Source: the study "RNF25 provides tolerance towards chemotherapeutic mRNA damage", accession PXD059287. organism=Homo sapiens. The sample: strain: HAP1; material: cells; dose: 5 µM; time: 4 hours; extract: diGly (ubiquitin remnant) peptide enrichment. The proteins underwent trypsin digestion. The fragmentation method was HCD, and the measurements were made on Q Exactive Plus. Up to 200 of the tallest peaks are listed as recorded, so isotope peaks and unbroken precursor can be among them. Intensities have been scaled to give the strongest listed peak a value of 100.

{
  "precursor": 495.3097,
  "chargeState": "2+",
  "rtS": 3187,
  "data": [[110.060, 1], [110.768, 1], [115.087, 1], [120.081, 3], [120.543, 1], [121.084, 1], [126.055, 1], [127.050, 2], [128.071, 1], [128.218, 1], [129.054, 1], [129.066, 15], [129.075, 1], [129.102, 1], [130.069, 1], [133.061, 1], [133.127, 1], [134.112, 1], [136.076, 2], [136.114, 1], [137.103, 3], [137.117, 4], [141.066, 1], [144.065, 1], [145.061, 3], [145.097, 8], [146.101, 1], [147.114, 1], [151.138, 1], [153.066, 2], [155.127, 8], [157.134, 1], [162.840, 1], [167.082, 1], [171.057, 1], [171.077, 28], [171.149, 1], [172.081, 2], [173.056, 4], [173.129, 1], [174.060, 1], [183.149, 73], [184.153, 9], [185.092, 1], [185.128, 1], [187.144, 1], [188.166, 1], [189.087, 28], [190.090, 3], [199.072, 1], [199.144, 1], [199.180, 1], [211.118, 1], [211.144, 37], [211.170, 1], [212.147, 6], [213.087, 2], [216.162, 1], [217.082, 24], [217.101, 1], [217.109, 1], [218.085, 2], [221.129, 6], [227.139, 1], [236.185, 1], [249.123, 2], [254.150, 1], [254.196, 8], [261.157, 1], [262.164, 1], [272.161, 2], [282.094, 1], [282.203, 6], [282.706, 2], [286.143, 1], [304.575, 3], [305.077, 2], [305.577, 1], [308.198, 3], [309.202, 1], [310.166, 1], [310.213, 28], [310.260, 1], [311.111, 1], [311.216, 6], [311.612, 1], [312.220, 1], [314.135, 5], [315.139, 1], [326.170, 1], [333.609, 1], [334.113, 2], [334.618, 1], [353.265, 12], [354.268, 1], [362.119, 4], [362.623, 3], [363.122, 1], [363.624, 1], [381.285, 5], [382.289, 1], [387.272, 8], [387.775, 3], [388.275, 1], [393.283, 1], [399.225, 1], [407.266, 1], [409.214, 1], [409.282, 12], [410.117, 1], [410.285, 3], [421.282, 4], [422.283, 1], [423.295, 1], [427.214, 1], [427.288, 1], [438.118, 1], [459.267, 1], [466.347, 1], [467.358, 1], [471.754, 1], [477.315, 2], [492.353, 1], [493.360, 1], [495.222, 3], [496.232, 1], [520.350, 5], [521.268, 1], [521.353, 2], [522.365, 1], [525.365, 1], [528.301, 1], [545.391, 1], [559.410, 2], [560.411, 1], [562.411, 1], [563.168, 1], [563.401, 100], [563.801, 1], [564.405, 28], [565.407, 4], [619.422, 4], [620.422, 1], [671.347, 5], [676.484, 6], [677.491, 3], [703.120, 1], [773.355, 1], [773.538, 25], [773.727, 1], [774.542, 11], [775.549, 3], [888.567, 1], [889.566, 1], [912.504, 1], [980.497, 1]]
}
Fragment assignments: {"155.127": "y1", "254.196": "y2", "353.265": "y3", "466.347": "y4", "563.401": "y5", "282.203": "y5++", "676.484": "y6", "773.538": "y7", "387.272": "y7++", "888.567": "y8", "217.082": "b2", "314.135": "b3", "427.214": "b4", "137.117": "y1-H2O", "236.185": "y2-H2O", "199.072": "b2-H2O", "189.087": "a2", "286.143": "a3", "399.225": "a4", "171.149": "int VV-CO", "183.149": "int PI-CO", "185.092": "int DP-CO", "199.144": "int VV", "211.144": "int PI", "213.087": "int DP", "308.198": "int PIP", "310.213": "int PIV", "326.170": "int DPI", "409.282": "int PIVV", "421.282": "int PIPI", "423.295": "int IPIV", "520.350": "int PIPIV", "619.422": "int PIPIVV", "184.153": "int PI-CO isotope", "190.090": "a2 isotope", "212.147": "int PI isotope", "218.085": "b2 isotope", "282.706": "y5++ isotope", "309.202": "int PIP isotope", "311.216": "int PIV isotope", "312.220": "int PIV 2nd isotope", "315.139": "b3 isotope", "354.268": "y3 isotope", "387.775": "y7++ isotope", "388.275": "y7++ 2nd isotope", "410.285": "int PIVV isotope", "422.283": "int PIPI isotope", "521.353": "int PIPIV isotope", "564.405": "y5 isotope", "565.407": "y5 2nd isotope", "620.422": "int PIPIVV isotope", "677.491": "y6 isotope", "774.542": "y7 isotope", "775.549": "y7 2nd isotope", "889.566": "y8 isotope"}
Potential peptides:
  TDPIPIVVK[Label:13C(6)15N(2)] - almost certain
PTMs: a heavy SILAC label on K9
Elemental formula: C40[13C]6H80N8[15N]2O13
Error: +0.0 ppm
Bonds covered: 8 of 8
Protein match: G patch domain-containing protein 8 (GPATCH8, Q9UKJ3)
Location: 67-75
Taxon: Homo sapiens
Precursor neutral mass: 988.605 Da
Residues whose order the peaks leave open: none